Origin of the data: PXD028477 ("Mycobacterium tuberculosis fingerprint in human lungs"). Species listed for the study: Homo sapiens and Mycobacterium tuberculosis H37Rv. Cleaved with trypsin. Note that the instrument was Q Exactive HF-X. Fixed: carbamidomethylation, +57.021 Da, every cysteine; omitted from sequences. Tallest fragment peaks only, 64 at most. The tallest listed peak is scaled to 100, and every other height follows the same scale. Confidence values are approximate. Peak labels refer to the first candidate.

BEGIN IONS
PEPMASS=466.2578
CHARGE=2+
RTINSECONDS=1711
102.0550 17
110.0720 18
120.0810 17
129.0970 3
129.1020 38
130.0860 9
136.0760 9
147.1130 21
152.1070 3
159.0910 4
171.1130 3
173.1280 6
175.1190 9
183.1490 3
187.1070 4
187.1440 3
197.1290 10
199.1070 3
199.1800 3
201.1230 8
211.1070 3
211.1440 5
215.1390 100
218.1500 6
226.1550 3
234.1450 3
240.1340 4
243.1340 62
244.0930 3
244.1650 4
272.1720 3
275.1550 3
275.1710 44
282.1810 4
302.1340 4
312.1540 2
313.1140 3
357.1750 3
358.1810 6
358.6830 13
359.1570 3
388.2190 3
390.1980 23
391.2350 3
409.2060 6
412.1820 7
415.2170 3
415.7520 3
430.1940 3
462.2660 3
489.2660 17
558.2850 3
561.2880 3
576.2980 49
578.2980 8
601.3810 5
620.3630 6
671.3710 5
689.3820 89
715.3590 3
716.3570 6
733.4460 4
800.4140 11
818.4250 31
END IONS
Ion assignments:
| m/z | ion |
|---|---|
| 102.0550 | immonium E |
| 129.1020 | y1-H2O |
| 130.0860 | y1-NH3 |
| 147.1130 | y1 |
| 187.1070 | int. SV |
| 201.1230 | y2-NH3 |
| 215.1390 | a2 |
| 218.1500 | y2 |
| 243.1340 | b2 |
| 244.0930 | int. DGA |
| 275.1710 | y3 |
| 302.1340 | int. SVD |
| 359.1570 | int. SVDG |
| 390.1980 | y4 |
| 415.2170 | int. LSVD |
| 489.2660 | y5 |
| 558.2850 | y6-H2O |
| 576.2980 | y6 |
| 671.3710 | y7-H2O |
| 689.3820 | y7 |
| 800.4140 | y8-H2O |
| 818.4250 | y8 |
Best match: LELSVDGAK (99%)
Modified residues: none | Molecular formula: C40H70N10O15 | Monoisotopic mass: 930.5022 Da | Precursor error: -1.2 ppm | Cleavages seen: 8 of 8 | Neutral mass: 930.501 Da | Order not fixed by the main ion series: none